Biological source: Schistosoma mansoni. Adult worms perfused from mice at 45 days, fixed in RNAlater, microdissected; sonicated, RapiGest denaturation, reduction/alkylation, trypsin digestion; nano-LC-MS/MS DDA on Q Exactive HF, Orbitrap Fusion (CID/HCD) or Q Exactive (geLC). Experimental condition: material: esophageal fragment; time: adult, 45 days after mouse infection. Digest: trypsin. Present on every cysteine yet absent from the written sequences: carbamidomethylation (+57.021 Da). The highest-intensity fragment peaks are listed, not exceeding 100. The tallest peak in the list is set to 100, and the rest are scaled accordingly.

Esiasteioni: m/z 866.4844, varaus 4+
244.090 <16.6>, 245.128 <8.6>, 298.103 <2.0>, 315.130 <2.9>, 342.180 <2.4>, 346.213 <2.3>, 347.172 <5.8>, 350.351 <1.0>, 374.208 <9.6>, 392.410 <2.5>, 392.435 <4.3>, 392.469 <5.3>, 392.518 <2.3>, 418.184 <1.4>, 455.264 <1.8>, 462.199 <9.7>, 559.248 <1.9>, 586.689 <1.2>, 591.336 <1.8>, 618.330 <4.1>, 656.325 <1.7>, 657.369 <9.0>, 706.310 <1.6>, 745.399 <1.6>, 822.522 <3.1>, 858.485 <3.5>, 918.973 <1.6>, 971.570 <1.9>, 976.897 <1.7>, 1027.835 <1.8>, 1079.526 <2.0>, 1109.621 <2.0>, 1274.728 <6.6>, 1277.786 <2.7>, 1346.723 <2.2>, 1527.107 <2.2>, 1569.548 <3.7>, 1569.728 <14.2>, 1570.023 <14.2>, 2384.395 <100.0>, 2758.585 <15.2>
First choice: FAQDPFPLYPGETLKDIVRPLPVVLPNSALR, probability 60%
Precursor neutral mass: 3461.908 Da
Ions assigned:
245.128,int(PF)
315.130,int(AQD)
342.180,int(PFP)
347.172,b3
374.208,int(PLY)
455.264,int(PFPL)
462.199,b4
559.248,b5
618.330,int(PFPLY)
657.369,y6
706.310,b6
822.522,y15^2+
1079.526,b9
2384.395,y22